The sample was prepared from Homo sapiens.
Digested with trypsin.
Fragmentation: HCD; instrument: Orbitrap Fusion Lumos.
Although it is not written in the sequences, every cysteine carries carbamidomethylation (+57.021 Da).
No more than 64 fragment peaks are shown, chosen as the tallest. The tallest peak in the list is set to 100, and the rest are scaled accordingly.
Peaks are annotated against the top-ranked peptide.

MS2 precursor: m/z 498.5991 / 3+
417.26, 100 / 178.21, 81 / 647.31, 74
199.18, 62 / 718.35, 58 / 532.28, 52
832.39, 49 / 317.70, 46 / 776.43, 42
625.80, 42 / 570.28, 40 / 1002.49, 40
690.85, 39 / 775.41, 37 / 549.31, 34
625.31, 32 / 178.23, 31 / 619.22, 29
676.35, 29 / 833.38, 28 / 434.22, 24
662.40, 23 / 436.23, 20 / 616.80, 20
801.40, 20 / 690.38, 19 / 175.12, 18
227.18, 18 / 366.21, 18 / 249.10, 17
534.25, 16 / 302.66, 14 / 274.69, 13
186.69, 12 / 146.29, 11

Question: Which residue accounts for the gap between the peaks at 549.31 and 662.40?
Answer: The gap comes to 113.09. The residue that fits is leucine or isoleucine (L/I), residue mass 113.08.

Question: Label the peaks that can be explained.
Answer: 175.12 (y1), 199.18 (a2), 227.18 (b2), 417.26 (y2), 436.23 (internal LQHG), 532.28 (y3), 549.31 (b5), 570.28 (y9^2), 625.31 (y10-H2O^2), 625.80 (y10-NH3^2), 647.31 (y4), 662.40 (b6), 690.85 (y11^2), 718.35 (y5), 832.39 (y6), 1002.49 (y8)

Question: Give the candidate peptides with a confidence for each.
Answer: LLQHGINADDK[+114.0429]R
ID confidence: high
Runners-up: none

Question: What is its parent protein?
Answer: Importin-9 (IPO9, Q96P70), residues 866 to 877.

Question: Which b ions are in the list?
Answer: b2, b5 and b6.